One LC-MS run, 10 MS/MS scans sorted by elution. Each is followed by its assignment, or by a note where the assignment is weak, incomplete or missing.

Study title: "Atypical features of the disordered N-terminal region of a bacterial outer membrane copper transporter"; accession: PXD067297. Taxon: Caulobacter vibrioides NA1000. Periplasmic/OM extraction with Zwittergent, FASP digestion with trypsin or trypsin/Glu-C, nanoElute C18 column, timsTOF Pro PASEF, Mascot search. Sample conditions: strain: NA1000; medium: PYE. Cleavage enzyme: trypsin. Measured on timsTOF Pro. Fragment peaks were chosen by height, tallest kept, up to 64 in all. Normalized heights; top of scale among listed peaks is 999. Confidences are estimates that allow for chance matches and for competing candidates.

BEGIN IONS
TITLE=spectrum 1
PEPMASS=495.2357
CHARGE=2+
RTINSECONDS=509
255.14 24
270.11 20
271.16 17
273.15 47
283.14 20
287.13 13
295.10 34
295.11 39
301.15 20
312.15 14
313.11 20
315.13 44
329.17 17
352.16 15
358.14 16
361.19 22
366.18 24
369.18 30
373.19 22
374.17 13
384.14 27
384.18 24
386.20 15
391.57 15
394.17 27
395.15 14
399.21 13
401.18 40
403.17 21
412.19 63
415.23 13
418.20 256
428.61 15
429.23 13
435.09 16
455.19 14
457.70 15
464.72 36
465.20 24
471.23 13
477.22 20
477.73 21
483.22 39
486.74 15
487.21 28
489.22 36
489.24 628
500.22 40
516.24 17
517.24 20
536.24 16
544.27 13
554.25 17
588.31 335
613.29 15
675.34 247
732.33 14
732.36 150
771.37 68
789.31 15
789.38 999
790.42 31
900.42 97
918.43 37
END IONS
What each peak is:
301.15 → internal-GGSV
315.13 → b(4)
329.17 → y(7)-H2O^2
361.19 → y(3)
401.18 → y(4)-NH3
418.20 → y(4)
471.23 → y(5)-H2O
483.22 → b(6)-H2O
489.24 → y(5)
554.25 → b(7)-H2O
588.31 → y(6)
675.34 → y(7)
732.36 → y(8)
771.37 → y(9)-H2O
789.38 → y(9)
900.42 → y(10)-H2O
918.43 → y(10)
Suggested sequence: AEGGSVAGGER
Match confidence: very high
Formula: C38H64N14O17
Intensity explained: 75%
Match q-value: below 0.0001
Protein: aldehyde dehydrogenase (NAD(+)) (CCNA_01274, A0A0H3C7Q9)
Location: 355-365

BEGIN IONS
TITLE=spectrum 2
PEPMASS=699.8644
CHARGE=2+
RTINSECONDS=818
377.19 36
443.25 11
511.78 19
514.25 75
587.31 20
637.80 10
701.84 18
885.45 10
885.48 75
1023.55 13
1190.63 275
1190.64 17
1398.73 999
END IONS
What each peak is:
377.19 → b(4)
443.25 → y(9)^2
511.78 → y(10)^2
514.25 → b(5)
587.31 → y(12)-NH3^2
885.48 → y(9)
1190.63 → y(12)
1398.73 → parent
Suggested sequence: AHPAHPGASELVGR
Match confidence: low

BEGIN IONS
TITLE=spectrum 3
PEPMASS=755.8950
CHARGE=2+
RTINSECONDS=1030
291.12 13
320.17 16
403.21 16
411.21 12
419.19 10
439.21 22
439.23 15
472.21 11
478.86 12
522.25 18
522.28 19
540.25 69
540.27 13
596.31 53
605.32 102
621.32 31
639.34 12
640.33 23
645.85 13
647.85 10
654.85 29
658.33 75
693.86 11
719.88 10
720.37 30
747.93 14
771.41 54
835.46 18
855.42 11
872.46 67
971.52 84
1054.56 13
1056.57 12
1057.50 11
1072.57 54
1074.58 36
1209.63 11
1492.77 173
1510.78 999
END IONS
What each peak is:
411.21 → a(4)
439.21 → b(4)
439.23 → internal-HTVT
522.25 → b(5)-H2O
540.25 → b(5)
596.31 → y(11)-H2O^2
605.32 → y(11)^2
621.32 → b(6)-H2O
645.85 → y(12)-H2O^2
654.85 → y(12)^2
658.33 → y(6)
720.37 → y(13)^2
771.41 → y(7)
835.46 → b(8)-H2O
855.42 → y(8)-NH3
872.46 → y(8)
971.52 → y(9)
1054.56 → y(10)-H2O
1072.57 → y(10)
1209.63 → y(11)
1510.78 → parent
Suggested sequence: AMVHTVTLTHSSAR
Match confidence: very high
Formula: C63H107N21O20S
Intensity explained: 81%
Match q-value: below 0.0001
Protein: Type II secretion pathway protein D (pulD, A0A0H3C3Y1)
Location: 186-199

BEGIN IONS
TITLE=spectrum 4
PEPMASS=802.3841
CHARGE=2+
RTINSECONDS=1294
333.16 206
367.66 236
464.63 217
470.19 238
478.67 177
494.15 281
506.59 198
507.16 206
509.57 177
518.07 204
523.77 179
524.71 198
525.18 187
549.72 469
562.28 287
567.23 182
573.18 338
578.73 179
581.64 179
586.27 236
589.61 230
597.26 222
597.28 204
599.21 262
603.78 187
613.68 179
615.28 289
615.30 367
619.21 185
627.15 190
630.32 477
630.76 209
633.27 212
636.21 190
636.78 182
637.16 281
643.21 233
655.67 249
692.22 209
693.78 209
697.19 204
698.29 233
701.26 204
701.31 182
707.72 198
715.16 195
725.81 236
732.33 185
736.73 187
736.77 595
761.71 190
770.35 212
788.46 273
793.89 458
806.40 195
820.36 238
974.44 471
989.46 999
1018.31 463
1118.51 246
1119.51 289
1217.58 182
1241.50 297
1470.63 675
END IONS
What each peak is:
597.28 → b(5)-H2O
615.30 → b(5)
630.32 → y(5)
974.44 → b(8)
989.46 → y(8)
1118.51 → y(9)
1119.51 → y(9) isotope
1217.58 → y(10)
Suggested sequence: EKEVEPFDTPEQR
Match confidence: high
Formula: C69H106N18O26
Intensity explained: 19%
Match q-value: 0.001
Protein: DNA primase (dnaG, A0A0H3CCD7)
Location: 379-391

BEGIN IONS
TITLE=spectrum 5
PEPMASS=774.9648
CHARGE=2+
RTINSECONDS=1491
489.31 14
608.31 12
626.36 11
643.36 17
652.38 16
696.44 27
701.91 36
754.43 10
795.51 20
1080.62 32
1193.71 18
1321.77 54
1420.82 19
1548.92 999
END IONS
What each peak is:
489.31 → y(5)
626.36 → y(6)
643.36 → b(13)-H2O^2
652.38 → b(13)^2
696.44 → b(7)
701.91 → b(14)^2
754.43 → y(7)
795.51 → b(8)
1080.62 → y(11)
1193.71 → y(12)
1321.77 → y(13)
1420.82 → y(14)
1548.92 → parent
Suggested sequence: KVQLGGLVQHGSVVK
Match confidence: very high
Formula: C69H121N21O19
Intensity explained: 99%
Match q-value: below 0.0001
Protein: Cytochrome c-type biogenesis protein CcmE (ccmE, B8H1L5)
Location: 58-72

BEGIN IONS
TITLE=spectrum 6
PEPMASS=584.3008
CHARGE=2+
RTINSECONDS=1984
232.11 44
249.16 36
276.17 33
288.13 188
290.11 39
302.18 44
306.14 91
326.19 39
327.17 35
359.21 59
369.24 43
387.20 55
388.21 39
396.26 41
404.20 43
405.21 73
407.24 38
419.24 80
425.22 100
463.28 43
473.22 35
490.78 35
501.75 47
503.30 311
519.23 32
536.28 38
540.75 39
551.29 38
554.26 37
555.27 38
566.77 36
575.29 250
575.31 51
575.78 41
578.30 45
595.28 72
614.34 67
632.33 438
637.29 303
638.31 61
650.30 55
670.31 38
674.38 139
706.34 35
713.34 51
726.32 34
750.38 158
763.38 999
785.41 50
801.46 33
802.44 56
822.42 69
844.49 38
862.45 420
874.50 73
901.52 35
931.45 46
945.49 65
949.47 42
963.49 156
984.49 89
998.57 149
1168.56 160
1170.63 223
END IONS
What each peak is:
288.13 → b(3)-H2O
306.14 → b(3)
387.20 → b(4)-H2O
405.21 → b(4)
503.30 → y(4)
575.29 → parent-H2O^2
575.78 → parent-NH3^2
632.33 → y(5)
763.38 → y(6)
862.45 → y(7)
945.49 → y(8)-H2O
963.49 → y(8)
Suggested sequence: GFTVMESQLR
Match confidence: high
Formula: C50H82N14O16S
Intensity explained: 48%
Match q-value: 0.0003
Protein: Uncharacterized isomerase CC_3221 (CC_3221, Q9A3I3)
Location: 260-269

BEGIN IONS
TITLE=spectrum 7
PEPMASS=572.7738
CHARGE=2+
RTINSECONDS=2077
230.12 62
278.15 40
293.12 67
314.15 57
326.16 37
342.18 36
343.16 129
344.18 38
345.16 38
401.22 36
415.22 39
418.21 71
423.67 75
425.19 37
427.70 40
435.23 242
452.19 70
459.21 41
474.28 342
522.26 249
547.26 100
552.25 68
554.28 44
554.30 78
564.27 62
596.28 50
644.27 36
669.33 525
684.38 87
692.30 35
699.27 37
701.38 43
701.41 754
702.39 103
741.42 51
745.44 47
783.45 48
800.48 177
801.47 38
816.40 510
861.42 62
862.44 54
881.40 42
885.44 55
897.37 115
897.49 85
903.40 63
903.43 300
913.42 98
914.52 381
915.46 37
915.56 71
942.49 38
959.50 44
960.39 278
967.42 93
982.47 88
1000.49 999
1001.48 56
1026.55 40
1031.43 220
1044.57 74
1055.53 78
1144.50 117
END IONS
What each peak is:
418.21 → y(3)-NH3
435.23 → y(3)
522.26 → y(4)
669.33 → y(5)
692.30 → b(7)-H2O
816.40 → y(6)
903.43 → y(7)
982.47 → y(8)-H2O
1000.49 → y(8)
1001.48 → y(8) isotope
Suggested sequence: GSPSFFSPYR
Match confidence: very high
Formula: C54H73N13O15
Intensity explained: 38%
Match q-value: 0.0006
Protein: Glutamine-dependent NAD(+) synthetase (nadE, A0A0H3CE54)
Location: 2-11
Probable second peptide in the scan: VENVQVIWR, charge 2, m/z 571.82; its peaks: b(3) 343.16, y(3) 474.28, y(5) 701.41, y(6) 800.48, y(7) 914.52

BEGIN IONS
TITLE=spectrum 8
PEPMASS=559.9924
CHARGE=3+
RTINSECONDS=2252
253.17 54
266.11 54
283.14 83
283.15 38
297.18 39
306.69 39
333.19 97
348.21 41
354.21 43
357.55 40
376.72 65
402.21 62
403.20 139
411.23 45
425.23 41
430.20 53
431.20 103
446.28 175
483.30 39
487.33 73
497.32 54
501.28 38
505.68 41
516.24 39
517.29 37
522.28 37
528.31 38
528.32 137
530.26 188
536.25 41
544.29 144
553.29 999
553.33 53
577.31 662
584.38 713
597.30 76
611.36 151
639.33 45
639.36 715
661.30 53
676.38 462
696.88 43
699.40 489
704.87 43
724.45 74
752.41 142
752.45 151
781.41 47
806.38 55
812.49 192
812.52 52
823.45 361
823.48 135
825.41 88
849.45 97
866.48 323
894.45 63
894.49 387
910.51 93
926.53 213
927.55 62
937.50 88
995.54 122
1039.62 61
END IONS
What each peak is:
253.17 → b(2)-NH3
376.72 → b(7)^2
425.23 → b(8)-NH3^2
487.33 → y(4)
584.38 → y(5)
597.30 → internal-PGSQLN
611.36 → a(6)
639.36 → b(6)
699.40 → y(6)
724.45 → a(7)
752.45 → b(7)
812.49 → y(7)
849.45 → b(8)-NH3
866.48 → b(8)
926.53 → y(8)
1039.62 → y(9)
Suggested sequence: LRPGSQLNIDPNLLK
Match confidence: high
Formula: C74H128N22O22
Intensity explained: 37%
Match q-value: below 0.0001
Protein: Peptidoglycan binding domain/FecR protein (CCNA_03435, A0A0H3CEX3)
Location: 82-96

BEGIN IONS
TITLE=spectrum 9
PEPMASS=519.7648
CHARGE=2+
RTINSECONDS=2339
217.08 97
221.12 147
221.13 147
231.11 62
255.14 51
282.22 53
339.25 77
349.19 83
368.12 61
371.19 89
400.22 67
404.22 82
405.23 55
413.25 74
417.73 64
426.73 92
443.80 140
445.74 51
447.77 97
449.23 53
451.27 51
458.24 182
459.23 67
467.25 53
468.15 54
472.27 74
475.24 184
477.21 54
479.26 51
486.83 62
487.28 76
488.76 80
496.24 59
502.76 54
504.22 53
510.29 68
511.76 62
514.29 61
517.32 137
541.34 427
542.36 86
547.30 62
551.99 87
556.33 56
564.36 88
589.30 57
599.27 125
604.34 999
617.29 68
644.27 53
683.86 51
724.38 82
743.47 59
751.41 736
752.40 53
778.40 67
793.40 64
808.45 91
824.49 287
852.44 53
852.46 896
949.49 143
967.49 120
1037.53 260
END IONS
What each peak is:
404.22 → y(3)
417.73 → y(7)-H2O^2
426.73 → y(7)^2
458.24 → internal-SLWA
475.24 → y(8)-H2O^2
517.32 → y(4)
604.34 → y(5)
617.29 → b(6)-H2O
751.41 → y(6)
852.46 → y(7)
967.49 → y(8)
Suggested sequence: ADTFSLWAK
Match confidence: very high
Formula: C49H71N11O14
Intensity explained: 43%
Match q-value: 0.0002
Protein: Abortive infection protein (CCNA_00718, A0A0H3C4F9)
Location: 286-294

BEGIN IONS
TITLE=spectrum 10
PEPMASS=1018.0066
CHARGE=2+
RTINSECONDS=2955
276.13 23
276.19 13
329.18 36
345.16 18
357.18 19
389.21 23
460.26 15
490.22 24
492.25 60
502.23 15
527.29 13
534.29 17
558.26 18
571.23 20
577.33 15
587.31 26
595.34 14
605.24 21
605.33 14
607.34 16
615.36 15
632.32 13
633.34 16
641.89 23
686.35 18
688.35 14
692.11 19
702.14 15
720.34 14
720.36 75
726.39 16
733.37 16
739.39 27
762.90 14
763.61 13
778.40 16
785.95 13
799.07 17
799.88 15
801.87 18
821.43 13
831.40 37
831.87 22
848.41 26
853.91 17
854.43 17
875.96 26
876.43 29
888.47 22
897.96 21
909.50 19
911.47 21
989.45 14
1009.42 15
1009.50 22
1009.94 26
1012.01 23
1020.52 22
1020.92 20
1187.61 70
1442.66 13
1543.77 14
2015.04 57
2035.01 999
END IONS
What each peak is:
329.18 → b(4)
389.21 → y(3)
492.25 → b(5)
577.33 → a(6)
587.31 → b(6)-H2O
605.33 → b(6)
688.35 → y(6)
720.36 → b(7)
831.40 → b(8)-NH3
848.41 → b(8)
853.91 → y(15)^2
876.43 → y(8)
1009.50 → parent-NH3^2
1187.61 → y(11)
1543.77 → y(14)
2035.01 → parent
Suggested sequence: ASGLYLDQPTLGMDLADVR
Match confidence: high
Formula: C88H143N23O30S
Intensity explained: 62%
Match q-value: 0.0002
Protein: Cell division protein FtsQ (ftsQ, B8H082)
Location: 115-133